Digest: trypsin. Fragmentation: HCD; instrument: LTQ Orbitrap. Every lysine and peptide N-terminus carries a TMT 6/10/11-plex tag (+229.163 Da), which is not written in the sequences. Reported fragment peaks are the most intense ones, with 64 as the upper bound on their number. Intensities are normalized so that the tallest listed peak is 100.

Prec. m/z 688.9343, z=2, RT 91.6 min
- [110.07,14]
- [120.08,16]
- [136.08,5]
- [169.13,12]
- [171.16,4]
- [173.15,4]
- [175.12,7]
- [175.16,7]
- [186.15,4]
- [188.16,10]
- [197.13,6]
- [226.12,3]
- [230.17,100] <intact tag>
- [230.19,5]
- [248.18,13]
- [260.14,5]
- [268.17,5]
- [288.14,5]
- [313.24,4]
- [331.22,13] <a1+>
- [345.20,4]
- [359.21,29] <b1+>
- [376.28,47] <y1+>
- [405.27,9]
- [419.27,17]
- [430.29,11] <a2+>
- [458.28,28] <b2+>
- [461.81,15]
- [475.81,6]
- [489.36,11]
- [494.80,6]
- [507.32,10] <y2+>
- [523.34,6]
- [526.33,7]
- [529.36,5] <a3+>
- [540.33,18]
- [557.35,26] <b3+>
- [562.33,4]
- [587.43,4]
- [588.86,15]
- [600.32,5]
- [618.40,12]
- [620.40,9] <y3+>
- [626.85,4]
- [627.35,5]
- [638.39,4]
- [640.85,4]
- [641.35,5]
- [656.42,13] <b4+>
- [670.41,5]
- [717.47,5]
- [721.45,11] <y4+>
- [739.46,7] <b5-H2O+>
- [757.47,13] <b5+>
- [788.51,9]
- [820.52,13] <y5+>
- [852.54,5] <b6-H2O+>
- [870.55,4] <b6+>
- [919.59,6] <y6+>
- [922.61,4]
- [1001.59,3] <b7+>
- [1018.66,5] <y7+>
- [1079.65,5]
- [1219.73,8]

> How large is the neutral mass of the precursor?
The m/z less the proton mass (1.00728), all multiplied by 2, is 1375.854 Da.

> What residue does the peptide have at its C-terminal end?
The residue is lysine (K).

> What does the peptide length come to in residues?
Length: 8 residues.

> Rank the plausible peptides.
{"EVVVTLMK": "99%"}

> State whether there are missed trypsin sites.
Zero.

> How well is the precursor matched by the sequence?
m/z (calc) = 688.9330; error = +1.9 ppm.

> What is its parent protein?
Intermembrane lipid transfer protein VPS13C (VPS13C, Q709C8), residues 1433 to 1440.